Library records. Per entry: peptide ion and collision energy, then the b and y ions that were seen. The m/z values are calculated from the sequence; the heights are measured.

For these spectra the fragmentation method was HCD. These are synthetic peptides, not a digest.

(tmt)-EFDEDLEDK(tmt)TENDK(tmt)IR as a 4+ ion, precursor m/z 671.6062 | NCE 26
175.1190 / 80 y1; 323.2341 / 210 y3^2; 359.2128 / 30 b1; 380.7476 / 30 y4^2; 437.7690 / 180 y5^2; 487.9645 / 420 y8^3
506.2812 / 10 b2; 526.3068 / 130 y9^3; 552.8141 / 20 y7^2; 569.3210 / 20 y10^3; 607.0157 / 999 y11^3; 621.3082 / 120 b3
645.3580 / 80 y12^3; 688.3722 / 190 y13^3; 726.7145 / 10 y14^3; 750.3508 / 30 b4; 775.7373 / 30 y15^3; 788.9566 / 10 y9^2
790.3983 / 10 b9^2; 837.1019 / 90 b15^3; 865.3777 / 180 b5; 905.4434 / 60 b11^2; 1019.9783 / 60 b13^2; 1222.5312 / 60 b8

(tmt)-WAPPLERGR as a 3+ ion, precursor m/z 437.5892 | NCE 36
175.1190 / 100 y1; 194.6244 / 130 y3^2; 232.1404 / 80 y2; 364.2141 / 120 y6^2; 412.7405 / 480 y7^2; 416.2495 / 250 b1
448.2591 / 220 y8^2; 487.2866 / 999 b2; 517.2841 / 30 y4; 540.3136 / 20 b7^2; 584.3394 / 20 b3; 630.3682 / 40 y5
727.4210 / 160 y6; 794.4763 / 20 b5; 824.4737 / 170 y7; 895.5108 / 70 y8

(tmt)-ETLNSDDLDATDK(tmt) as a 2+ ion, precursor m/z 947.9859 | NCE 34
359.2128 / 370 b1; 376.2757 / 999 y1; 460.2605 / 280 b2; 491.3027 / 140 y2; 573.3445 / 200 b3; 592.3503 / 130 y3
663.3875 / 549 y4; 687.3875 / 180 b4; 774.4195 / 60 b5; 778.4144 / 120 y5; 889.4465 / 230 b6; 891.4985 / 220 y6
1004.4734 / 270 b7; 1006.5255 / 150 y7; 1117.5575 / 60 b8; 1121.5524 / 50 y8; 1208.5844 / 80 y9; 1232.5844 / 280 b9
1303.6215 / 50 b10; 1322.6273 / 100 y10; 1404.6692 / 20 b11; 1435.7114 / 40 y11; 1519.6962 / 140 b12; 1536.7590 / 60 y12

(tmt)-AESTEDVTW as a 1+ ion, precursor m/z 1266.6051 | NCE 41
205.0972 / 40 y1; 301.2073 / 729 b1; 430.2499 / 749 b2; 517.2819 / 470 b3; 618.3297 / 170 b4; 747.3722 / 240 b5
862.3992 / 999 b6

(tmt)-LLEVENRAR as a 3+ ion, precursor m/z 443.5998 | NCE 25
175.1190 / 130 y1; 246.1561 / 40 y2; 258.6537 / 999 y4^2; 323.1750 / 20 y5^2; 343.2543 / 70 b1; 372.7092 / 729 y6^2
456.3383 / 110 b2; 493.7725 / 60 y8^2; 516.3001 / 30 y4; 542.3217 / 100 b7^2; 577.8402 / 120 b8^2; 585.3809 / 539 b3
645.3427 / 10 y5; 684.4493 / 110 b4; 813.4919 / 330 b5

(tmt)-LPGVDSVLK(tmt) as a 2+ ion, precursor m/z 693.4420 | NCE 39
343.2543 / 999 b1; 376.2757 / 300 y1; 440.3070 / 20 b2; 489.3598 / 260 y2; 497.3285 / 40 b3; 522.3185 / 110 y8^2
588.4282 / 70 y3; 596.3969 / 40 b4; 675.4603 / 310 y4; 711.4238 / 120 b5; 790.4872 / 110 y5; 798.4559 / 30 b6
889.5556 / 40 y6; 897.5243 / 40 b7; 946.5771 / 50 y7; 1010.6083 / 30 b8; 1043.6299 / 639 y8

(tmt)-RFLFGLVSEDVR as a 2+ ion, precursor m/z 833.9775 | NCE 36
175.1190 / 280 y1; 274.1874 / 999 y2; 386.2713 / 80 b1; 389.2143 / 40 y3; 531.8367 / 20 b7^2; 533.3397 / 20 b2
697.3875 / 120 b10^2; 746.9217 / 40 b11^2; 850.5137 / 20 b5; 963.5977 / 30 b6; 1021.5313 / 40 y9; 1062.6661 / 20 b7
1278.7407 / 30 b9; 1281.6837 / 70 y11; 1393.7677 / 430 b10

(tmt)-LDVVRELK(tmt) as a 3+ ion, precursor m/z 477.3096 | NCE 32
343.2543 / 60 b1; 376.2757 / 280 y1; 387.7554 / 30 y4^2; 406.7632 / 150 b5^2; 437.2896 / 20 y5^2; 471.2845 / 130 b6^2
486.8238 / 999 y6^2; 489.3598 / 240 y2; 527.8265 / 50 b7^2; 544.3373 / 90 y7^2; 557.3496 / 290 b3; 618.4024 / 220 y3
656.4180 / 90 b4

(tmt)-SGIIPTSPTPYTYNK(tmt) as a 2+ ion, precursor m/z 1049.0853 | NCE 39
317.2022 / 90 b1; 374.2237 / 400 b2; 376.2757 / 170 y1; 487.3078 / 999 b3; 490.3187 / 150 y2; 600.3918 / 490 b4
653.3820 / 120 y3; 754.4297 / 140 y4; 798.4922 / 40 b6; 885.5243 / 50 b7; 917.4930 / 20 y5; 1014.5458 / 230 y6
1083.6248 / 30 b9; 1212.6462 / 90 y8; 1299.6782 / 40 y9; 1497.7787 / 90 y11

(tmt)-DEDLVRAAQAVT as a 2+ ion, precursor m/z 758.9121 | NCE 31
219.1339 / 30 y2; 345.1971 / 170 b1; 474.2397 / 90 b2; 479.2638 / 140 b6^2; 514.7823 / 50 b7^2; 550.3009 / 60 b8^2
589.2667 / 460 b3; 614.3302 / 290 b9^2; 649.8488 / 669 b10^2; 699.3829 / 999 b11^2; 702.3508 / 120 b4; 716.4050 / 60 y7
801.4192 / 120 b5; 815.4734 / 40 y8; 928.5574 / 330 y9; 1043.5844 / 70 y10; 1172.6270 / 90 y11; 1298.6902 / 50 b10

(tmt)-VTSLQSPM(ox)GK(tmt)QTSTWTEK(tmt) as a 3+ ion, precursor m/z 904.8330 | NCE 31
329.2386 / 799 b1; 376.2757 / 999 y1; 517.3184 / 200 b3; 606.3660 / 200 y3; 630.4024 / 400 b4; 752.4339 / 400 b10^2
758.4610 / 400 b5; 792.4453 / 200 y4; 816.4632 / 400 b11^2; 845.4930 / 599 b6; 893.4930 / 400 y5; 910.5031 / 400 b13^2
934.5031 / 400 y12^2; 978.0190 / 400 y13^2; 980.5250 / 400 y6; 1042.0483 / 200 y14^2; 1081.5728 / 400 y7; 1142.1064 / 200 y16^2
1192.6302 / 400 y17^2; 1209.6312 / 200 y8

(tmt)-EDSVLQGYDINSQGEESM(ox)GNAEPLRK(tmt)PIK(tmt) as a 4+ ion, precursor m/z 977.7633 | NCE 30
376.2757 / 111 y1; 437.3076 / 111 y7^3; 474.2397 / 111 b2; 561.2718 / 222 b3; 655.4578 / 222 y7^2; 660.3402 / 888 b4
719.9791 / 111 y8^2; 744.0804 / 111 y16^3; 773.4243 / 888 b5; 815.7772 / 222 y18^3; 841.0299 / 333 y11^2; 853.7916 / 222 y19^3
891.4863 / 222 y20^3; 901.4828 / 777 b6; 914.5476 / 444 y12^2; 1022.5849 / 444 y14^2; 1087.1062 / 111 y15^2; 1115.6169 / 888 y16^2
1116.5939 / 555 y26^3; 1121.5676 / 333 b8; 1179.6462 / 333 y17^2; 1223.1622 / 444 y18^2; 1236.5946 / 999 b9; 1280.1837 / 666 y19^2
1349.6786 / 444 b10; 1463.7216 / 222 b11